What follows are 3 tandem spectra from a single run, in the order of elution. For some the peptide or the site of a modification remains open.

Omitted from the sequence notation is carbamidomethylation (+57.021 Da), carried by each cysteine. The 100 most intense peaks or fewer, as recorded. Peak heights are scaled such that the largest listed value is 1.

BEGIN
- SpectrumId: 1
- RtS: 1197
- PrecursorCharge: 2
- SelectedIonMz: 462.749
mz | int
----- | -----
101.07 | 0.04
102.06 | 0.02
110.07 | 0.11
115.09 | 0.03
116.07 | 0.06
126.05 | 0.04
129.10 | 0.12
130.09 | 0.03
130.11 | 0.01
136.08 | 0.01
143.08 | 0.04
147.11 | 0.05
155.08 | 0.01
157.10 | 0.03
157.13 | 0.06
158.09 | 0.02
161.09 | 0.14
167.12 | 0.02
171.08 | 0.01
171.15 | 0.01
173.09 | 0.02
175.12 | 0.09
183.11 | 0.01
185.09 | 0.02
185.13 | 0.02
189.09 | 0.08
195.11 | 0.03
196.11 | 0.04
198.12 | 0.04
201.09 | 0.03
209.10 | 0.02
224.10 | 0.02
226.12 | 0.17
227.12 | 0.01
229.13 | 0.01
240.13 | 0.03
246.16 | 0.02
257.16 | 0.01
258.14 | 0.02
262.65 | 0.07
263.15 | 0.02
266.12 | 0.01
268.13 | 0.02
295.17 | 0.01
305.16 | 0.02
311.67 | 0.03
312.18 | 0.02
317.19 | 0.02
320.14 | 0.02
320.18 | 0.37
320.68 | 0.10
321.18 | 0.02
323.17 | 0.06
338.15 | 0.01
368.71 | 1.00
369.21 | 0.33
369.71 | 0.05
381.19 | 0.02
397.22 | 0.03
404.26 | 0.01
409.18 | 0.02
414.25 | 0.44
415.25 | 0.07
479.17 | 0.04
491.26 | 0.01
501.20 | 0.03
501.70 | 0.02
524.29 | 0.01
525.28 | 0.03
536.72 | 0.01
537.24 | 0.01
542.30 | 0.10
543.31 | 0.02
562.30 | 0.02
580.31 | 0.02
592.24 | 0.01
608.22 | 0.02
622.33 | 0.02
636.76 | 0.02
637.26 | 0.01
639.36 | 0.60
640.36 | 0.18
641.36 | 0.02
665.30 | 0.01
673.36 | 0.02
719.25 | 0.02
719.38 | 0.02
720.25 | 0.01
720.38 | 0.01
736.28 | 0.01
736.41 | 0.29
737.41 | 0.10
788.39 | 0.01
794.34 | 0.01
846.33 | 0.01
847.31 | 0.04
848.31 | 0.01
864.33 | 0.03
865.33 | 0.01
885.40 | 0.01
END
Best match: GAPTPSPAAR
Confidence in the match: 0.60
Neutral mass: 923.483 Da
Annotation: 414.25 is y4; 226.12 is b3; 175.12 is y1; 415.25 is y4 isotope; 101.07 is a2; 198.12 is a3; 397.22 is y4-NH3; 246.16 is y2; 158.09 is y1-NH3; 317.19 is y3; 229.13 is y2-NH3; 227.12 is b3 isotope

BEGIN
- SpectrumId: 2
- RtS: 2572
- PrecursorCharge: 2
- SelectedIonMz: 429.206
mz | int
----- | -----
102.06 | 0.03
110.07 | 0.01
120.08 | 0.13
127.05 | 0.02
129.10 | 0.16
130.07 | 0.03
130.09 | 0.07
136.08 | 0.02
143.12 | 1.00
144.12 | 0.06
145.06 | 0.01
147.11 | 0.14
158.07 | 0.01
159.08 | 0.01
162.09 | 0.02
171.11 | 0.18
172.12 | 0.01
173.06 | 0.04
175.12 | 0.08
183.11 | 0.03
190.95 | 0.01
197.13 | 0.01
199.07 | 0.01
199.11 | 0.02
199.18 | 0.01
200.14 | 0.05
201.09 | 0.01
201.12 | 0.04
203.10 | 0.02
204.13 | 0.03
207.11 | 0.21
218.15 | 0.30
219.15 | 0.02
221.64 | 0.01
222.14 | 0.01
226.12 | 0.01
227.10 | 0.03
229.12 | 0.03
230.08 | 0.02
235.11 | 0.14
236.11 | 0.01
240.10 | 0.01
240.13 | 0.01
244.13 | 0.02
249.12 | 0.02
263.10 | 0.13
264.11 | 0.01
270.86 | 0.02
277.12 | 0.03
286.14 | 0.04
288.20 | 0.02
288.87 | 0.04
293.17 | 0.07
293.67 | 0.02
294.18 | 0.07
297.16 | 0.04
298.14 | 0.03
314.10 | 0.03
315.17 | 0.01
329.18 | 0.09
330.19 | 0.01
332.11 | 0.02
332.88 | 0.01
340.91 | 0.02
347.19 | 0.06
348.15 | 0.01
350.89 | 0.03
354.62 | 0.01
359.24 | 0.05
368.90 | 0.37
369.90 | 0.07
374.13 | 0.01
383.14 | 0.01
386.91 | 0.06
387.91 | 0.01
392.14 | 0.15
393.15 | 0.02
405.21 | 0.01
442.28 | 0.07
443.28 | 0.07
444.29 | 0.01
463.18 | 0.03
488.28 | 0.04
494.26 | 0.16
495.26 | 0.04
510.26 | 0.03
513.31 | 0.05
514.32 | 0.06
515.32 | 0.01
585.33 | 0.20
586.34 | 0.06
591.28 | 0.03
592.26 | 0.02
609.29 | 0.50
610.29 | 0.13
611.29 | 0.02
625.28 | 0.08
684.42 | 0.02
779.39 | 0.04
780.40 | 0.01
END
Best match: unidentified
Neutral mass: 856.397 Da

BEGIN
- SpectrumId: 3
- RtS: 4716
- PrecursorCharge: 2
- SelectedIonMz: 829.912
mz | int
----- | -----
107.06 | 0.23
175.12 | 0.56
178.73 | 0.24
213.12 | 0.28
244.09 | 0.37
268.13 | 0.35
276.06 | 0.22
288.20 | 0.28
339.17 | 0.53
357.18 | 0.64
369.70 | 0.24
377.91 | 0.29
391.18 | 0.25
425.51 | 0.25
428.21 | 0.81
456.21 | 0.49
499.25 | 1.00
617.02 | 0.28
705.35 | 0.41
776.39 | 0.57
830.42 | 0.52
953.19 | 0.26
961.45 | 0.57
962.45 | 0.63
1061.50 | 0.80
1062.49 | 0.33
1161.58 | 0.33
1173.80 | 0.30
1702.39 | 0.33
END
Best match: (ac)-AATAAAVVAEEDTELR
Confidence in the match: 0.90
Calculated monoisotopic mass: 1657.8159 Da; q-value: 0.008; From protein: Centrosomal protein 43 (CEP43, O95684); Neutral mass: 1657.809 Da
Annotation: 499.25 is b6; 428.21 is b5; 1061.50 is y9; 357.18 is b4; 962.45 is y8; 175.12 is y1; 339.17 is b4-H2O; 268.13 is b3-H2O; 288.20 is y2

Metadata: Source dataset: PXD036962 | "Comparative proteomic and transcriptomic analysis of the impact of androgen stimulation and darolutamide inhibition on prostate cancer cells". Sample organism: Homo sapiens. Androgen-sensitive VCaP prostate cancer cells were stimulated with the synthetic androgen R1881 and treated with the AR antagonist darolutamide, and profiled by label-free proteomics at two time points. The study compares protein responses with transcript responses to androgen stimulation and AR inhibition. VCaP cells lysed in 5% SDS, trypsin digestion (S-trap), high-pH reverse phase fractionation into 6 fractions, 2 h nanoLC-MS/MS on Q Exactive Plus, label-free quantification with MaxQuant. Sample conditions: strain: VCaP; material: prostate cancer cell line. Digestion protease: trypsin. The instrument was Q Exactive Plus, and the fragmentation method was HCD.